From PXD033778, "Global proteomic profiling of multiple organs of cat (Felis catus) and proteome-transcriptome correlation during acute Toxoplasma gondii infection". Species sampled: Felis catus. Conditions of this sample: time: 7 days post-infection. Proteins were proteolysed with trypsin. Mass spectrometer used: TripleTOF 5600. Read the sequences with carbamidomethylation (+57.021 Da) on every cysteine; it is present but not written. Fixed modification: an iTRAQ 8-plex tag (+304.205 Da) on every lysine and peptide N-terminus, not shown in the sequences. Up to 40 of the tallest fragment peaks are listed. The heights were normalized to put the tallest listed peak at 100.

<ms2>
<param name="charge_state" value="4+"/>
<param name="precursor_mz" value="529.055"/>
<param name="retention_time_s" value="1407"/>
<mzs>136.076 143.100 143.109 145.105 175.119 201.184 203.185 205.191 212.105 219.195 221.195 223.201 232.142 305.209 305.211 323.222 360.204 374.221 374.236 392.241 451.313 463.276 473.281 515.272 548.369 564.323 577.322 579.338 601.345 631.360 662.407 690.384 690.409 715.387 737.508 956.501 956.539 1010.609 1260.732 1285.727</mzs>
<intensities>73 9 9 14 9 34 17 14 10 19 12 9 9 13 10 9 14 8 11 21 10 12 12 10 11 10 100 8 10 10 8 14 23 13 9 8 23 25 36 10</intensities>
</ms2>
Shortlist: {"SANIYPNFRPTPK": "high, 99%"}
PTMs: only the fixed ones | Calculated mass: 2112.1941 Da | Explained intensity: 46% | Backbone bonds with an ion: 7 of 12 | Taxon: Felis catus
Identified fragments: 451.313 is y1; 548.369 is y2; 1260.732 is y8; 392.241 is b1; 463.276 is b2; 577.322 is b3; 690.409 is b4; 662.407 is a4; 515.272 is PNFR internal; 136.076 is imm. Y; 305.211 is whole tag